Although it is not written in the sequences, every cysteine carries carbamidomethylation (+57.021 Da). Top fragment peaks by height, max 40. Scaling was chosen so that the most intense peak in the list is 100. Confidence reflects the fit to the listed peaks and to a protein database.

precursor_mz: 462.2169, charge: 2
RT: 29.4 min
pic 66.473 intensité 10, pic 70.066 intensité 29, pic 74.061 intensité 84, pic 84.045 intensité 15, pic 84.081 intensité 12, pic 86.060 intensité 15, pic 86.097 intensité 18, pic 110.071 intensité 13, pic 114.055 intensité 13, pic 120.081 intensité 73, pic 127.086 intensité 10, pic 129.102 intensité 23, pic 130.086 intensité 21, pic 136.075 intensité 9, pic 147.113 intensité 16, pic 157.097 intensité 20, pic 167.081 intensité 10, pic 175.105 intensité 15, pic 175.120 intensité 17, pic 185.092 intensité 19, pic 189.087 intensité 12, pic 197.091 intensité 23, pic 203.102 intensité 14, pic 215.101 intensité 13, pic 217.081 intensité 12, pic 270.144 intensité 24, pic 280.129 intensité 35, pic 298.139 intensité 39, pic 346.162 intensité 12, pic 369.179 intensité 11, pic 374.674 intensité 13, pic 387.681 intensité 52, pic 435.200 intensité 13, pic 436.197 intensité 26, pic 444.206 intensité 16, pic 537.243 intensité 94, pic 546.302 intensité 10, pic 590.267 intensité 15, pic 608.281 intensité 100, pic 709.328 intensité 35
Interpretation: [Acetyl]-ATTATCTR
Reliability: 0.99
Mods: acetylation on the N-terminus
Monoisotopic mass: 922.4178 Da
Error: +1.5 ppm
Intensity explained: 53%
Cleavages seen: 6 of 7
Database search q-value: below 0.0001
Protein: Calcium/calmodulin-dependent protein kinase type II subunit gamma (Camk2g, Q923T9)
Taxon: Mus musculus
Identified fragments:
175.120  y1
436.197  y3
537.243  y4
608.281  y5
709.328  y6
114.055  b1
215.101  b2
590.267  y5-H2O
346.162  y6-H2O 2+
197.091  b2-H2O
298.139  b3-H2O
369.179  b4-H2O
86.060  a1
185.092  int. TT-H2O
203.102  int. TT
74.061  T immonium

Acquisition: Sample: Mus musculus. Recorded for this sample: genotype: wild type. Protease: trypsin. MS2 spectra: HCD, acquired on Q Exactive Plus.